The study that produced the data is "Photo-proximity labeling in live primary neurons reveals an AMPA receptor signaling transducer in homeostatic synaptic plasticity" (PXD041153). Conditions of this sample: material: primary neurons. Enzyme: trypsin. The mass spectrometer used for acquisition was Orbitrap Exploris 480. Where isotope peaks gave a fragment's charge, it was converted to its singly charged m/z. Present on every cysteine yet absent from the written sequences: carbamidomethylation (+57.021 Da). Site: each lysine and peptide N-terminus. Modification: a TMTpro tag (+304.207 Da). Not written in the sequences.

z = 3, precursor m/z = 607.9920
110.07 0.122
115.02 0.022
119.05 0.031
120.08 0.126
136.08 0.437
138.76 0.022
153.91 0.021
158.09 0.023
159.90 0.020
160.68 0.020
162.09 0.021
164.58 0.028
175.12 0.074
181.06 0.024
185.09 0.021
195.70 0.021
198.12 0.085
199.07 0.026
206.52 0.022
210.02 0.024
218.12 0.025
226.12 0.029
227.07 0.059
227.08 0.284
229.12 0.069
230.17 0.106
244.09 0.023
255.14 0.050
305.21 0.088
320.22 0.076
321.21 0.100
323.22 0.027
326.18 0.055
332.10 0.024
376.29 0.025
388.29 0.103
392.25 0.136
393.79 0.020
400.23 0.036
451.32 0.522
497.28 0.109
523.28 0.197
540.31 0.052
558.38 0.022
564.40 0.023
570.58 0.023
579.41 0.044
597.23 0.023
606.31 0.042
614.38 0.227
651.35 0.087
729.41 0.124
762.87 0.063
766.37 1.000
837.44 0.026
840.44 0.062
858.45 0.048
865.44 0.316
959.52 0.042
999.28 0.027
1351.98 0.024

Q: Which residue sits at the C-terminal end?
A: Lysine, symbol K.

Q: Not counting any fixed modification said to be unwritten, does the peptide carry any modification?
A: No modification to report.

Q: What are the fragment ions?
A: b4 = 766.37 | y1 = 451.32 | immonium Y = 136.08 | b5 = 865.44 | y2 = 614.38 | b2 = 523.28 | b1 = 392.25 | y3 = 729.41 | intact tag = 305.21 | b3 = 651.35 | internal VE = 229.12 | y4-18 = 840.44 | y4 = 858.45 | a5 = 837.44 | internal QD = 244.09

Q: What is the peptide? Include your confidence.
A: SMQDVVEDYK
Assignment confidence: confident, 99%
Also possible: -

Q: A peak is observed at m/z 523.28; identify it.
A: That peak, m/z 523.28, is b2: the first 2 residues (SM), charge 1+.

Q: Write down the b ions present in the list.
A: b1, b2, b3, b4 and b5.